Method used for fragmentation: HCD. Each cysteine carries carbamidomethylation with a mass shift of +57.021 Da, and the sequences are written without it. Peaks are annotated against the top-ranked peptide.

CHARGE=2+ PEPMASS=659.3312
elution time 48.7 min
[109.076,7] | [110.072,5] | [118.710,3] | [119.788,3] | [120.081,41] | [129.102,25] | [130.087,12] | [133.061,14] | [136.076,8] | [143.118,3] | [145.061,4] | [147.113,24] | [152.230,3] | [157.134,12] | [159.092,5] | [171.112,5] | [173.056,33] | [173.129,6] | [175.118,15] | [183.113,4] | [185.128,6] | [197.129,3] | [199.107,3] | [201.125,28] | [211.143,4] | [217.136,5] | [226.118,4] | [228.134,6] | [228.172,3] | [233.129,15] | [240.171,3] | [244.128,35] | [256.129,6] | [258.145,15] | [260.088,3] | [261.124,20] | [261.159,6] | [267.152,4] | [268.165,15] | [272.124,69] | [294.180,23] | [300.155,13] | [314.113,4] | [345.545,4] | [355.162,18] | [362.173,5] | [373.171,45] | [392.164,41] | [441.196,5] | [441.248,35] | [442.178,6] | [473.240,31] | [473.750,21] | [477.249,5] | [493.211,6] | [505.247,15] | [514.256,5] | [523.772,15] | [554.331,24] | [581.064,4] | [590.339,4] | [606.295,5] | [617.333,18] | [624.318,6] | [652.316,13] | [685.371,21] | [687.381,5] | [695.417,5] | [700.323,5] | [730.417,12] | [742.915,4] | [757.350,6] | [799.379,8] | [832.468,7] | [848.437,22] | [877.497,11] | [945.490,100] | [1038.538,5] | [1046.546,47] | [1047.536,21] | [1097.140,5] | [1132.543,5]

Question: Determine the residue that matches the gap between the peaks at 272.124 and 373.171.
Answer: The gap amounts to 101.047; the matching residue is threonine (T) at residue mass 101.048.

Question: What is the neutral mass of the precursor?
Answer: First m/z − 1.00728, then × 2: 1316.648 Da.

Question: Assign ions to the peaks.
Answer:
mz,ion
120.081,imm(F)
129.102,y(1)-H2O
130.087,y(1)-NH3
136.076,imm(Y)
145.061,a(2)
147.113,y(1)
171.112,int(TP-CO)
173.056,b(2)
173.129,int(VT-CO)
183.113,int(VT-H2O)
199.107,int(TP)
201.125,int(VT)
233.129,int(PY-CO)
244.128,a(3)
258.145,int(GVT)
261.124,int(PY)
261.159,int(IF)
272.124,b(3)
294.180,y(2)
355.162,b(4)-H2O
362.173,int(TPY)
373.171,b(4)
392.164,int(PYM)
441.248,y(3)
493.211,int(TPYM)
505.247,int(PYMI)
523.772,y(8)++
554.331,y(4)
652.316,int(PYMIF)
685.371,y(5)
799.379,int(PYMIFF)
848.437,y(6)
945.490,y(7)
1046.546,y(8)

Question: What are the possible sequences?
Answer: DGVTPYMIFFK (prob. 0.99)

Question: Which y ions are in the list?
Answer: y1, y2, y3, y4, y5, y6, y7 and y8.

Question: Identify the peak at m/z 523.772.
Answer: m/z 523.772 is identified as y(8)++, representing the last 8 residues (TPYMIFFK), charge 2+.